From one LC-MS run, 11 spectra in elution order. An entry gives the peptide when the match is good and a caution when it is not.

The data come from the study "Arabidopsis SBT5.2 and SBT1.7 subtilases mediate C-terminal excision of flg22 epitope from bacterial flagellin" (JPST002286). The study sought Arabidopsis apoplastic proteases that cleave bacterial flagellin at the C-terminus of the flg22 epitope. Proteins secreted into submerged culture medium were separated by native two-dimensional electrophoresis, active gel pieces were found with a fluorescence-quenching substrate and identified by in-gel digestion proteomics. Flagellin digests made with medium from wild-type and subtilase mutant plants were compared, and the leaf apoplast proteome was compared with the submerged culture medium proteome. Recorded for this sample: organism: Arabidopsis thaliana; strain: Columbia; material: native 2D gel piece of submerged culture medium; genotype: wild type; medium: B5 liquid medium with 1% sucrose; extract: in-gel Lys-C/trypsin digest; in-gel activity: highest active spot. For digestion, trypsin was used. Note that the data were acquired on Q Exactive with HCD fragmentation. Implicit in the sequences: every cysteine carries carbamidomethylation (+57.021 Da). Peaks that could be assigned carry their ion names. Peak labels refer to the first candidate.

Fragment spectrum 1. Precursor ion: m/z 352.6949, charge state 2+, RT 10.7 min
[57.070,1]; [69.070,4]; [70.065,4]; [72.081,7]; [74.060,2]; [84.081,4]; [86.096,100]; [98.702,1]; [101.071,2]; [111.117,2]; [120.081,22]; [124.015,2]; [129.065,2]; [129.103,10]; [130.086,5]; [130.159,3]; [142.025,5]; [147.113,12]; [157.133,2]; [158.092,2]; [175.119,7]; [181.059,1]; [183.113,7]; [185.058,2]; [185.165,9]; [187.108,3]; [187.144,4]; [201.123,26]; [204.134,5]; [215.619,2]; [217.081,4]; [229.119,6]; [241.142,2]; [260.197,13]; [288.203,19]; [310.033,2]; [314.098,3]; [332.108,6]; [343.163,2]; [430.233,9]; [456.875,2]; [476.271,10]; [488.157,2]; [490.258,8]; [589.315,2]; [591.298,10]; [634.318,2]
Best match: no confident match

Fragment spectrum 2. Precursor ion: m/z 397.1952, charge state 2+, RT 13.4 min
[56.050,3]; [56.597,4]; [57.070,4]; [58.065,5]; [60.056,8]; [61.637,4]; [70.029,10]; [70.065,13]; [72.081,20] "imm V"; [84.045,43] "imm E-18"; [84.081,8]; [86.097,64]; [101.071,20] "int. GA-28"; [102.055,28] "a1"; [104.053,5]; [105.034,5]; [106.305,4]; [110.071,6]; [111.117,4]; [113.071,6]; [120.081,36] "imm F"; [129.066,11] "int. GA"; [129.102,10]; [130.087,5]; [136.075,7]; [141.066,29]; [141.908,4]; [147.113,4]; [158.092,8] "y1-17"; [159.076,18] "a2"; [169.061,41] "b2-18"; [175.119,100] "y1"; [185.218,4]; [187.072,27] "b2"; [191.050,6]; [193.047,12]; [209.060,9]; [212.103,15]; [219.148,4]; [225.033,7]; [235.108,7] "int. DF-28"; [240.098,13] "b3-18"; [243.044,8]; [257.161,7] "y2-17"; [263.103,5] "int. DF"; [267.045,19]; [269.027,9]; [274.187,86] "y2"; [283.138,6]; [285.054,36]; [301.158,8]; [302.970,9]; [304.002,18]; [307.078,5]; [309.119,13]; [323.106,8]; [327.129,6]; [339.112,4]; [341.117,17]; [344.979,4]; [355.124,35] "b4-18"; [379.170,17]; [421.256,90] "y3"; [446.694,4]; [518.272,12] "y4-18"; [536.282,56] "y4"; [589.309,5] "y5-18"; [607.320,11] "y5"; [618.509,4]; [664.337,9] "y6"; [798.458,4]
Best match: EGADFVR (confidence 0.99)

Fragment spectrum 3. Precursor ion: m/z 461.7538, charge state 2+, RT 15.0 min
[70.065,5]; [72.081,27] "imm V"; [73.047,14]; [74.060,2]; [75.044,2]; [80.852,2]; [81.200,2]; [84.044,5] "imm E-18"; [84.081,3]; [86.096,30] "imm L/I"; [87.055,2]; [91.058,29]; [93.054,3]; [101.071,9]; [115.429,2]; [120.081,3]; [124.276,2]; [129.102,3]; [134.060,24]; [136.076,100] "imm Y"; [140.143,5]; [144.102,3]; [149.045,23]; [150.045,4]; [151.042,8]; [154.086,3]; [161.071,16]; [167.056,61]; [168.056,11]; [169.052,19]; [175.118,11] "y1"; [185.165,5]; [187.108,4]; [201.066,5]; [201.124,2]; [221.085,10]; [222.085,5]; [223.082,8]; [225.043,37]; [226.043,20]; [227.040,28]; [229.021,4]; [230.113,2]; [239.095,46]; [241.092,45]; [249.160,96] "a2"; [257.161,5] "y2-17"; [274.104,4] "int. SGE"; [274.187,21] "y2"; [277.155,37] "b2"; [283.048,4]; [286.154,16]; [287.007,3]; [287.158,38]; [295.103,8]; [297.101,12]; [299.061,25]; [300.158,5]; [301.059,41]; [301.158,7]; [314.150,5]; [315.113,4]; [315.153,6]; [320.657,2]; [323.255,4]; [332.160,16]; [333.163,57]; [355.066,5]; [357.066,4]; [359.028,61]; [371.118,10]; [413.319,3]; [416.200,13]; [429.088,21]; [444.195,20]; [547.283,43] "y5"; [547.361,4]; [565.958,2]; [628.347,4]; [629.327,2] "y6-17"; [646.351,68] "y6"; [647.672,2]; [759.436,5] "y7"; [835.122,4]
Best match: YLVSGEVR (confidence 0.95)

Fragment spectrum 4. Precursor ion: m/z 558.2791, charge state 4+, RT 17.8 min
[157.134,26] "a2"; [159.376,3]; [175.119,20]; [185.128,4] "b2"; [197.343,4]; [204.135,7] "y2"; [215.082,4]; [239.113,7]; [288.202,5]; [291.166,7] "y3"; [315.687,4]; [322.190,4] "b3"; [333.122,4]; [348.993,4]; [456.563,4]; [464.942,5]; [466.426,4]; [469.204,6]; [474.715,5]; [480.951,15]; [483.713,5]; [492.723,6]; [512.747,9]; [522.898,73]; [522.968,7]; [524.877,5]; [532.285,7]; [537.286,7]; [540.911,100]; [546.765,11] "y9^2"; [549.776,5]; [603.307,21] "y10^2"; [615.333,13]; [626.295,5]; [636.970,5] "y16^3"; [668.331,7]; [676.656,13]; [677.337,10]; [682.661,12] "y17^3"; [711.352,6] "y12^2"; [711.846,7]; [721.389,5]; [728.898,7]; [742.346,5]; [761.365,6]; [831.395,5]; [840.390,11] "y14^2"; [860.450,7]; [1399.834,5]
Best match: AIHTKEESEIGRWELCSGK (confidence 0.90)

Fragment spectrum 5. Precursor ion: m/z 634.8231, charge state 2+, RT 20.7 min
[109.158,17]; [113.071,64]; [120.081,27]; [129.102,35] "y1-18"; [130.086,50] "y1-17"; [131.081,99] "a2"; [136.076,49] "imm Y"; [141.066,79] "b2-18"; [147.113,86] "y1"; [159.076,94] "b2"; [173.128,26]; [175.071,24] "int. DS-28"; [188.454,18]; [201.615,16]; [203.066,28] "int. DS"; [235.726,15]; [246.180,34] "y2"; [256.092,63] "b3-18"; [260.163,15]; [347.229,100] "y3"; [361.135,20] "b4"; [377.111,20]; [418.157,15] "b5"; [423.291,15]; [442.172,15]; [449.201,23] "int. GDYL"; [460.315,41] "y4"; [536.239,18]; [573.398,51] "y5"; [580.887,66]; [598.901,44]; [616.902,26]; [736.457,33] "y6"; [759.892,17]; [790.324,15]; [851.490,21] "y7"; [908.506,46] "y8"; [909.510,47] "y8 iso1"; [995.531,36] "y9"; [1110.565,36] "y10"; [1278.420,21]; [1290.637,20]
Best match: GTDSGDYLITVK (confidence 0.99)

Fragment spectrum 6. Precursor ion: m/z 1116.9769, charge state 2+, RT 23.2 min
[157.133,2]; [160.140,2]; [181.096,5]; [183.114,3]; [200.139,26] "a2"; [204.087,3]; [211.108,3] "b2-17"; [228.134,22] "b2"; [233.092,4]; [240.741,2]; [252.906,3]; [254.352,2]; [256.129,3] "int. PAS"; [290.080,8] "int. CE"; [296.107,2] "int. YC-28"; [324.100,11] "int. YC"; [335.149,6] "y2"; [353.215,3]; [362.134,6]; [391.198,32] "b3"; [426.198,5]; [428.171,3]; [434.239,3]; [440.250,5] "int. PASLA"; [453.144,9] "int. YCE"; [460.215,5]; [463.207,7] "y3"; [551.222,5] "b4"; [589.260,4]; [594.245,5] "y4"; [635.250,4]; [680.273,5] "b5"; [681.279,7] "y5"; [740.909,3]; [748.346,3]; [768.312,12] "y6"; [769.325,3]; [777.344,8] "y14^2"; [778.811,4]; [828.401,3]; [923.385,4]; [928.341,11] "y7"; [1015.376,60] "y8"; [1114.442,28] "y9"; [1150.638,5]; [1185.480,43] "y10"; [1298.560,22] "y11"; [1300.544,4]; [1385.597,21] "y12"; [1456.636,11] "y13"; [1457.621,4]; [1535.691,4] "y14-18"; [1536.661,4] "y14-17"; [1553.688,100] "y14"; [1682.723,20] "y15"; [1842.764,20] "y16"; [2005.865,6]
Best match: NLYCEPASLAVSCSSMQCR (confidence 0.99)

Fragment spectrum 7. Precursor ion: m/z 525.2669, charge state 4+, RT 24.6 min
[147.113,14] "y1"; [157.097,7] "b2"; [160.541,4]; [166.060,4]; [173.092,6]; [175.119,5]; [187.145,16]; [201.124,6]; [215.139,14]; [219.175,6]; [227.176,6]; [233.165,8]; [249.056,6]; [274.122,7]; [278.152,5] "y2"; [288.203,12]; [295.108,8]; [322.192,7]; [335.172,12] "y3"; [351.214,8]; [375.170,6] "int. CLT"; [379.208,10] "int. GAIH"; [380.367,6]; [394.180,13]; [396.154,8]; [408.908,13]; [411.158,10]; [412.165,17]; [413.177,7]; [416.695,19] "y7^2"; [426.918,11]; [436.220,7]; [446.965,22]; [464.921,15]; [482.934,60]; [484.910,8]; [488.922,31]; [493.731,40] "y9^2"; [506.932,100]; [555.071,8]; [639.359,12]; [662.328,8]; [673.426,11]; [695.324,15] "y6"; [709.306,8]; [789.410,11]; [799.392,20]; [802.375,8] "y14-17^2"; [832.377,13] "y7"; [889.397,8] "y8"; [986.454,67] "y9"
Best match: VGAIHFLCLTPGHCSLGMK (confidence 0.90)

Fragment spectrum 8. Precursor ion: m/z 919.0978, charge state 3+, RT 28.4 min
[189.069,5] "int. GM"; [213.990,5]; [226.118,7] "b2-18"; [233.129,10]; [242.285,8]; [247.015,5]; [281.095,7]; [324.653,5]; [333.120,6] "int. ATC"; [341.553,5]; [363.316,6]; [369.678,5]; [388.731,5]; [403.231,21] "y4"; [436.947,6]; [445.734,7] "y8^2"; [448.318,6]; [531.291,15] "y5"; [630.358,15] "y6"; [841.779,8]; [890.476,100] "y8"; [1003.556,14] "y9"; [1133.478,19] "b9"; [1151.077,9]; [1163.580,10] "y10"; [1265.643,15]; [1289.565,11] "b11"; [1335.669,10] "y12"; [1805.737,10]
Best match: DKEECTEQLVGMATCLPYVQGQAK (confidence 0.90)

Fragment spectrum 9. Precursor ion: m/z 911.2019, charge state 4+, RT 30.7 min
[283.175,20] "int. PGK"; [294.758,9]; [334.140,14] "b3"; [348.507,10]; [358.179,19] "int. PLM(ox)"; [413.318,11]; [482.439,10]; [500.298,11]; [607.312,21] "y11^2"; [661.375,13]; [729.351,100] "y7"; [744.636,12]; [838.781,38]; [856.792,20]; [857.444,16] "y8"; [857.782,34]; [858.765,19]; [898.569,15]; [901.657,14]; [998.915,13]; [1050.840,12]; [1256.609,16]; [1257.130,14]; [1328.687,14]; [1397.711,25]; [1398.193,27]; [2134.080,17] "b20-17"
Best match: SM(ox)VGTPLM(ox)PGKPVDTYIFALYDENLKPGPSSER (confidence 0.60)

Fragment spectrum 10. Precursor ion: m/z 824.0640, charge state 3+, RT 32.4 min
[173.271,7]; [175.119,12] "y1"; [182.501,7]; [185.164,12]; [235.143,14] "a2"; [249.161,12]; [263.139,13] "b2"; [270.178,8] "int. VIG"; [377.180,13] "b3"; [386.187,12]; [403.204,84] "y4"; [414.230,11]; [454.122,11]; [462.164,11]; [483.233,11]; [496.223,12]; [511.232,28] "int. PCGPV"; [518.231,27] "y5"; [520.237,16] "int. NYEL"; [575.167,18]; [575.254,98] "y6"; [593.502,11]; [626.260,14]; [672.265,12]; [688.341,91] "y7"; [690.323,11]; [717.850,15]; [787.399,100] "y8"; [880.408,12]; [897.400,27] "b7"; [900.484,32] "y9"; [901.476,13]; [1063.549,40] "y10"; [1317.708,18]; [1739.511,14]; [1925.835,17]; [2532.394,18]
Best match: VYNYELDPCGPVYIVIGDGGNR (confidence 0.99)

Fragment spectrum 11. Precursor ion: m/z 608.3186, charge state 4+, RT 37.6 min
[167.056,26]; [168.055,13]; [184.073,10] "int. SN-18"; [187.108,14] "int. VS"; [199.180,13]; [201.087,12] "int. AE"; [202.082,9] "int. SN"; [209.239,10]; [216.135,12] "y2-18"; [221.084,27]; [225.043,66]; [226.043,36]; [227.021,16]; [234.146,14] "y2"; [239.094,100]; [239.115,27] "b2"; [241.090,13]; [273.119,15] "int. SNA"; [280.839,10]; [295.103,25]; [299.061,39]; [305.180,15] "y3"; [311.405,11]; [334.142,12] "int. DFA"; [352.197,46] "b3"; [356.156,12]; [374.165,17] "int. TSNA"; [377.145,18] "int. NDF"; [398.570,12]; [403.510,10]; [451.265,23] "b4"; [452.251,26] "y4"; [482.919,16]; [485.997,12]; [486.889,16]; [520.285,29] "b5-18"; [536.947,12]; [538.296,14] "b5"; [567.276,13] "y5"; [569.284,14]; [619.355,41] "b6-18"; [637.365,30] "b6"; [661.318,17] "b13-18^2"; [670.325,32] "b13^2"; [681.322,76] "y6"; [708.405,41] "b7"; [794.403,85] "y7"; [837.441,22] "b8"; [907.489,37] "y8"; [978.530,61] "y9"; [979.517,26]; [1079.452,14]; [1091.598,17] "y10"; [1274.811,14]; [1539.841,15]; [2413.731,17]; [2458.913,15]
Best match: THIVSVAEETSNALALINDFASK (confidence 0.99)